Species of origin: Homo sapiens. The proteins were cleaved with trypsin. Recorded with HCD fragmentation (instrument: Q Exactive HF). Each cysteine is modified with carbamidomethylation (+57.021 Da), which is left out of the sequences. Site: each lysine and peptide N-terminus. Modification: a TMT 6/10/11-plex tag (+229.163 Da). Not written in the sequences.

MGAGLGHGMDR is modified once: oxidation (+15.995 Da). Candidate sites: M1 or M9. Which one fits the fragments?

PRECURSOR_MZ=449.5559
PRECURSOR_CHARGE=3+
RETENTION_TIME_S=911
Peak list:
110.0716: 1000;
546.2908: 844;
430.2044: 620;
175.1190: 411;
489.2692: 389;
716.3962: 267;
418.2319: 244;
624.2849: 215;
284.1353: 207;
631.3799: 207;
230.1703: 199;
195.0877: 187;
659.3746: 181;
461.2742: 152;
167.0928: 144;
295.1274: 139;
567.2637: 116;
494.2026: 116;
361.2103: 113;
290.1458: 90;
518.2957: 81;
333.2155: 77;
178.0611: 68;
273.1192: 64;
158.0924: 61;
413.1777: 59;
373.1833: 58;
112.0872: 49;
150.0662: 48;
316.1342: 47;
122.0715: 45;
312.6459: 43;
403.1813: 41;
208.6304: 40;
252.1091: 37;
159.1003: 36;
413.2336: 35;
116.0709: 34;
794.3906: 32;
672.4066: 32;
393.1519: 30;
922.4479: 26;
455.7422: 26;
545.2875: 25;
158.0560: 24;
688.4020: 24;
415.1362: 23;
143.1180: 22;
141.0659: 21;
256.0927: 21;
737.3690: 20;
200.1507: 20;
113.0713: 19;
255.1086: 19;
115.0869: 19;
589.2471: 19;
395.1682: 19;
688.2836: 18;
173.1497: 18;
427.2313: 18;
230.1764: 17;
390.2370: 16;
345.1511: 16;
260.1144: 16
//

Compatible with b3 at 489.2692, b4 at 546.2908 and b6 at 716.3962: M9. Not compatible: M1. The site is M9, that is, MGAGLGHGM(ox)DR.

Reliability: confident, 99%
Assignments:
mz,ion
175.12,y1 +R
290.15,y2 +D
494.20,y4 +GM(ox)
316.13,y5^2 +H
688.28,y6 +G
361.21,b1 +M
418.23,b2 +G
489.27,b3 +A
546.29,b4 +G
659.37,b5 +L
716.40,b6 +G
427.23,b7^2 +H
455.74,b8^2 +G
158.09,y1-NH3
273.12,y2-NH3
373.18,y3-CH4SO
430.20,y4-CH4SO
567.26,y5-CH4SO
284.14,y5-CH4SO^2
624.28,y6-CH4SO
737.37,y7-CH4SO
794.39,y8-CH4SO
922.45,y10-CH4SO
333.22,a1
390.24,a2
461.27,a3
518.30,a4
631.38,a5
688.40,a6
167.09,internal-GH-CO
195.09,internal-GH
252.11,internal-GHG
110.07,immonium H
112.09,immonium R-NH3
230.17,intact tag